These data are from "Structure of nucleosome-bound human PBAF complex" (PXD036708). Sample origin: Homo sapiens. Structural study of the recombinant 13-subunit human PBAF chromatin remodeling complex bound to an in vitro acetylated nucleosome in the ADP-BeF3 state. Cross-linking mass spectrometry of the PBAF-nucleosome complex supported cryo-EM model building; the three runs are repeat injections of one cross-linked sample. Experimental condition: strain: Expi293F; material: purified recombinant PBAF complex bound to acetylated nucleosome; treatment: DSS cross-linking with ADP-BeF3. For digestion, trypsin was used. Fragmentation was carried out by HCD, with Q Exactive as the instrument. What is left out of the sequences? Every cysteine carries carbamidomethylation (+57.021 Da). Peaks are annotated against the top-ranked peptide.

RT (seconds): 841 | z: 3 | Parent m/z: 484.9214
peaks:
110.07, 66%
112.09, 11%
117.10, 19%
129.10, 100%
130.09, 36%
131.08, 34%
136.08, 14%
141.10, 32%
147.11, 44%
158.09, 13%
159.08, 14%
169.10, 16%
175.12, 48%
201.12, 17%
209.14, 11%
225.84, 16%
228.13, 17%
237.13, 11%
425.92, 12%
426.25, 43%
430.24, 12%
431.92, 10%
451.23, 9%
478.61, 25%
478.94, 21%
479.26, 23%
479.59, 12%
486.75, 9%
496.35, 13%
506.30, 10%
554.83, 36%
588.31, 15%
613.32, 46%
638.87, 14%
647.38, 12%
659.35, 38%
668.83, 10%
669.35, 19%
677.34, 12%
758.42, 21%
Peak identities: 110.07 imm(H) | 175.12 y1 | 613.32 y12^2+ | 659.35 y7 | 758.42 y8 | 228.13 b2 | 588.31 y6 | 158.09 y1-17 | 430.24 y4 | 677.34 y13^2+ | 112.09 imm(R-17) | 668.83 y13-17^2+
Assignment: VQTQTHVASAPASR, 99%
Mods: none
Molecular formula: C60H101N21O21
Monoisotopic mass: 1451.7481 Da
Mass error: -3.9 ppm
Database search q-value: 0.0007
Taxon: Homo sapiens
Observed mass: 1451.742 Da
Peptide ends: one end was not made by the enzyme